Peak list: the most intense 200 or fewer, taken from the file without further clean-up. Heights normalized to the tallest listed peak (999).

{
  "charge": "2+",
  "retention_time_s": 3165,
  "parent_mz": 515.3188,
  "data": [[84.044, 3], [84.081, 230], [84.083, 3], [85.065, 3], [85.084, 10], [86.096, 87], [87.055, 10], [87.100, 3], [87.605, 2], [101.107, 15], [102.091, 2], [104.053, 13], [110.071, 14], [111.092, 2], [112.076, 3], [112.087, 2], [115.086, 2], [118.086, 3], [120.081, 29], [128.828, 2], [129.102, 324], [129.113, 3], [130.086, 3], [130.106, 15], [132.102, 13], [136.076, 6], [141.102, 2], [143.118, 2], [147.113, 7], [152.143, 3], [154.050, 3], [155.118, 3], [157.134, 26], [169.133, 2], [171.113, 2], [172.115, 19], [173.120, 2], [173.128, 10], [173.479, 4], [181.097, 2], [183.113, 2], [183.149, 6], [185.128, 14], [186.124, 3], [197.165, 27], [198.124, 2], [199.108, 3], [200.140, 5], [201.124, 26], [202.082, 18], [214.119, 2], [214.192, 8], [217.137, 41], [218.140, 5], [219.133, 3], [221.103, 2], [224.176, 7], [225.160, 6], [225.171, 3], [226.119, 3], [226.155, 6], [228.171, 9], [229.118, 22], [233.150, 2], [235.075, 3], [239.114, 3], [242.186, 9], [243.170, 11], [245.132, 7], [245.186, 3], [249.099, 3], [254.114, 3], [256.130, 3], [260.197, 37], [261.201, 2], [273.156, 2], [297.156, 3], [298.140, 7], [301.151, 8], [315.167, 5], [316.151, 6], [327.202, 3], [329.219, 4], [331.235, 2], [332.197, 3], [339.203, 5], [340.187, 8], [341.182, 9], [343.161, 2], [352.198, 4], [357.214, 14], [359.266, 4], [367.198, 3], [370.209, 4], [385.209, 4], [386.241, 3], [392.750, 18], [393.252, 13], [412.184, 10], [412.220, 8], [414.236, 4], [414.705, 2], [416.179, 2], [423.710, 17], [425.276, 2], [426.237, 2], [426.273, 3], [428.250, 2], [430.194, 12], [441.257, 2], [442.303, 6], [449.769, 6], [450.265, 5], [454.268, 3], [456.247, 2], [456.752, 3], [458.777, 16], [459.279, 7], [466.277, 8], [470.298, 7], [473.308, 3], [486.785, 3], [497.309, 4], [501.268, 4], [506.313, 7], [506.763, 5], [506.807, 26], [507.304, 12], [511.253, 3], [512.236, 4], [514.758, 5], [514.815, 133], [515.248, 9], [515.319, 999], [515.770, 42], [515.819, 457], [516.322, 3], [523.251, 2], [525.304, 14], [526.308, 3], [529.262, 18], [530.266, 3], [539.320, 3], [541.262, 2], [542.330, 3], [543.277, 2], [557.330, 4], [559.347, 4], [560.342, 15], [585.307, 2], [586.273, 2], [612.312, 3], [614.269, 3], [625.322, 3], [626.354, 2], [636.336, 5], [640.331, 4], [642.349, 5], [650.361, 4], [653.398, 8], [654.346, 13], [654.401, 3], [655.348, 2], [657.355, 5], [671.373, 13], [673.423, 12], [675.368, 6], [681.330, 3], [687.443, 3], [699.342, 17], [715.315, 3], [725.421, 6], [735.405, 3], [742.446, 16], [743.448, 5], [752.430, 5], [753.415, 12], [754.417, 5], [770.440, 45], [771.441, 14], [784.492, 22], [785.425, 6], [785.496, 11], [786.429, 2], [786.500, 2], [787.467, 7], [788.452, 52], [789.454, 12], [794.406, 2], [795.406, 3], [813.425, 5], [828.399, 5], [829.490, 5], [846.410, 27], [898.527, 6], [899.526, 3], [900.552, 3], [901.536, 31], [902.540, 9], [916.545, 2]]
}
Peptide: KIDISNVKI
Match confidence: 0.99
Modifications: none
Intensity explained: 63%
Bonds covered: 8 of 8
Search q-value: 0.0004
Protein match: Large ribosomal subunit protein eL6 (RPL6, Q02878)
Species: Homo sapiens
Measured neutral mass: 1028.623 Da
Marked peaks:
| m/z | ion |
|---|---|
| 84.081 | immonium K-NH3 |
| 85.084 | immonium K-NH3 13C |
| 86.096 | immonium L/I |
| 87.055 | immonium N |
| 87.100 | immonium L/I 13C |
| 101.107 | a1 |
| 132.102 | y1 |
| 214.192 | a2 |
| 224.176 | b2-H2O |
| 225.160 | b2-NH3 |
| 242.186 | b2 |
| 243.170 | y2-NH3 |
| 260.197 | y2 |
| 261.201 | y2 13C |
| 297.156 | int. ISN-H2O |
| 298.140 | int. DIS-H2O |
| 301.151 | int. SNV |
| 315.167 | int. ISN |
| 316.151 | int. DIS |
| 329.219 | a3 |
| 339.203 | b3-H2O |
| 340.187 | b3-NH3 |
| 357.214 | b3 |
| 359.266 | y3 |
| 414.236 | int. ISNV |
| 430.194 | int. DISN |
| 441.257 | b8-NH3²⁺ |
| 442.303 | a4 |
| 449.769 | b8²⁺ |
| 470.298 | b4 |
| 473.308 | y4 |
| 506.313 | parent-H2O²⁺ |
| 506.807 | parent-NH3²⁺ |
| 507.304 | parent-NH3²⁺ 13C |
| 515.319 | parent²⁺ |
| 515.819 | parent²⁺ 13C |
| 516.322 | parent²⁺ 13C2 |
| 539.320 | b5-H2O |
| 542.330 | y5-H2O |
| 557.330 | b5 |
| 560.342 | y5 |
| 654.346 | b6-NH3 |
| 655.348 | b6-NH3 13C |
| 671.373 | b6 |
| 673.423 | y6 |
| 742.446 | a7 |
| 743.448 | a7 13C |
| 752.430 | b7-H2O |
| 753.415 | b7-NH3 |
| 754.417 | b7-NH3 13C |
| 770.440 | b7 |
| 771.441 | b7 13C |
| 788.452 | y7 |
| 789.454 | y7 13C |
| 901.536 | y8 |
| 902.540 | y8 13C |
Probably mixed in: MLPKDIAKL [z=2] - b2 245.132, y3 331.235, y5 559.347, b5 585.307, y6 687.443, y7 784.492

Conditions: Sample source (organism): Homo sapiens. The spectra come from peptides that were not subjected to protease digestion. MS/MS on Orbitrap Fusion, fragmentation by HCD.